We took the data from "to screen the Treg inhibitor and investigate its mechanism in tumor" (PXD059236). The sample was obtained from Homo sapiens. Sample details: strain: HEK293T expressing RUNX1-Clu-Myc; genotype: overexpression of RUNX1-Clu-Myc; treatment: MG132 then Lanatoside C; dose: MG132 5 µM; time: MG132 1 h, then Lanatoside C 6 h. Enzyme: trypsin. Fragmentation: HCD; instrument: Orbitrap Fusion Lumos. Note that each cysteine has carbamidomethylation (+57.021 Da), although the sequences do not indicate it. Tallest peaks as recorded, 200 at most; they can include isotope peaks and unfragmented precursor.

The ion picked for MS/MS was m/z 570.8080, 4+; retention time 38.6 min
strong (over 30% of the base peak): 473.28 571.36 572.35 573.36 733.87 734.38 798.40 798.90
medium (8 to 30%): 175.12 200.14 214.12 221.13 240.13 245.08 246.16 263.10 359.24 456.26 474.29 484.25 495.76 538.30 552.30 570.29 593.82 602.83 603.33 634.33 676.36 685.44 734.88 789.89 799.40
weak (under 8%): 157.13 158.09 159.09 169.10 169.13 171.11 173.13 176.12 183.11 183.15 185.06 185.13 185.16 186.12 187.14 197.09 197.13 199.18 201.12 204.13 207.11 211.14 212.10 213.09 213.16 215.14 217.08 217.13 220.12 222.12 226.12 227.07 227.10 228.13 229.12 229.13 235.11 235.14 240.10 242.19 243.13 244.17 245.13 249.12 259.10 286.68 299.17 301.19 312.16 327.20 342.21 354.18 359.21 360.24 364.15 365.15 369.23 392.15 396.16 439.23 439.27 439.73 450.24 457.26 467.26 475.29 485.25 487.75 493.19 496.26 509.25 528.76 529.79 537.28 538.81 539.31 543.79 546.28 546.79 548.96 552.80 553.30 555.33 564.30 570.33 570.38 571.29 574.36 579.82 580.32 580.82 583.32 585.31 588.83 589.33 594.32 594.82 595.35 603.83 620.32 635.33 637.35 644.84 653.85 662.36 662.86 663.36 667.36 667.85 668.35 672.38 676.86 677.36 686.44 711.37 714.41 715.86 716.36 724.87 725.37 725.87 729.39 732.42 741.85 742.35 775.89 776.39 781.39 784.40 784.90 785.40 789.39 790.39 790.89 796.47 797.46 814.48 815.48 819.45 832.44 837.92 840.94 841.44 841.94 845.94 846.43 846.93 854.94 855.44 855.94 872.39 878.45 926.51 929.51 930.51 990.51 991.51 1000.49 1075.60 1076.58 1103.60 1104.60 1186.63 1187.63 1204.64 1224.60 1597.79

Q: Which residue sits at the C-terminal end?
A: Arginine [R].

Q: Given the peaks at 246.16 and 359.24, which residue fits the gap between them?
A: Taking the difference yields 113.08, in agreement with leucine or isoleucine (L/I), residue mass 113.08.

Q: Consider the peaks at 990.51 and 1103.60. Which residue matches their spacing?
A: The residue matching the gap of 113.09 is leucine or isoleucine (L/I), residue mass 113.08.

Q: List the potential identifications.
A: (pyro)-QKNIKHSGNITFDEIVNIAR (0.99)

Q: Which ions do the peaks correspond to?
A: 157.13 [IA-CO internal]; 158.09 [y1-NH3+]; 175.12 [y1+]; 176.12 [y1+ isotope]; 185.13 [IA internal]; 185.16 [IV-CO internal]; 186.12 [VN-CO internal]; 187.14 [IT-CO internal]; 197.13 [IT-H2O internal]; 200.14 [NI-CO internal]; 213.16 [IV internal]; 214.12 [VN internal]; 215.14 [IT internal]; 217.08 [DE-CO internal]; 221.13 [TF-CO internal]; 222.12 [b2-H2O+]; 227.07 [DE-H2O internal]; 228.13 [NI internal]; 229.13 [y2-NH3+]; 235.11 [FD-CO internal]; 240.13 [b2+]; 242.19 [IK internal]; 243.13 [EI internal]; 245.08 [DE internal]; 246.16 [y2+]; 249.12 [TF internal]; 259.10 [SGN internal]; 263.10 [FD internal]; 286.68 [y5++]; 299.17 [NIA internal]; 327.20 [IVN internal]; 342.21 [y3-NH3+]; 354.18 [b3+]; 359.24 [y3+]; 360.24 [y3+ isotope]; 364.15 [TFD internal]; 365.15 [TFD internal isotope]; 392.15 [FDE internal]; 396.16 [HSGN internal]; 439.27 [a4+]; 450.24 [b4-NH3+]; 456.26 [y4-NH3+]; 457.26 [y4-NH3+ isotope]; 467.26 [b4+]; 473.28 [y4+]; 474.29 [y4+ isotope]; 475.29 [y4+ 2nd isotope]; 493.19 [TFDE internal]; 495.76 [b9++]; 496.26 [b9++ isotope]; 543.79 [b10-NH3++]; 552.30 [b10++]; 552.80 [b10++ isotope]; 553.30 [b10++ 2nd isotope]; 555.33 [y5-NH3+]; 593.82 [b11-H2O++]; 594.32 [b11-H2O++ isotope]; 594.82 [b11-H2O++ 2nd isotope]; 595.35 [b5+]; 602.83 [b11++]; 603.33 [b11++ isotope]; 603.83 [b11++ 2nd isotope]; 637.35 [y11-NH3++]; 667.36 [b12-H2O++]; 667.85 [b12-H2O++ isotope]; 668.35 [b12-H2O++ 2nd isotope]; 676.36 [b12++]; 676.86 [b12++ isotope]; 677.36 [b12++ 2nd isotope]; 685.44 [y6+]; 686.44 [y6+ isotope]; 714.41 [b6-H2O+]; 724.87 [b13-H2O++]; 725.37 [b13-H2O++ isotope]; 725.87 [b13-H2O++ 2nd isotope]; 732.42 [b6+]; 733.87 [b13++]; 734.38 [b13++ isotope]; 734.88 [b13++ 2nd isotope]; 789.39 [b14-H2O++]; 789.89 [b14-H2O++ isotope]; 790.39 [b14-H2O++ 2nd isotope]; 790.89 [b14-H2O++ 3rd isotope]; 796.47 [y7-H2O+]; 798.40 [b14++]; 798.90 [b14++ isotope]; 799.40 [b14++ 2nd isotope]; 814.48 [y7+]; 815.48 [y7+ isotope]; 819.45 [b7+]; 845.94 [b15-H2O++]; 846.43 [b15-NH3++]; 846.93 [b15-NH3++ isotope]; 854.94 [b15++]; 855.44 [b15++ isotope]; 855.94 [b15++ 2nd isotope]; 929.51 [y8+]; 930.51 [y8+ isotope]; 990.51 [b9+]; 991.51 [b9+ isotope]; 1075.60 [a10+]; 1076.58 [y9+]; 1103.60 [b10+]; 1104.60 [b10+ isotope]; 1186.63 [b11-H2O+]; 1187.63 [b11-H2O+ isotope]; 1204.64 [b11+]

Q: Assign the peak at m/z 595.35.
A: The ion b5+ gives the peak at m/z 595.35; it corresponds to the first 5 residues (QKNIK), charge 1+.

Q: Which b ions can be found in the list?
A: b2, b3, b4, b5, b6, b7, b9, b10, b11, b12, b13, b14 and b15.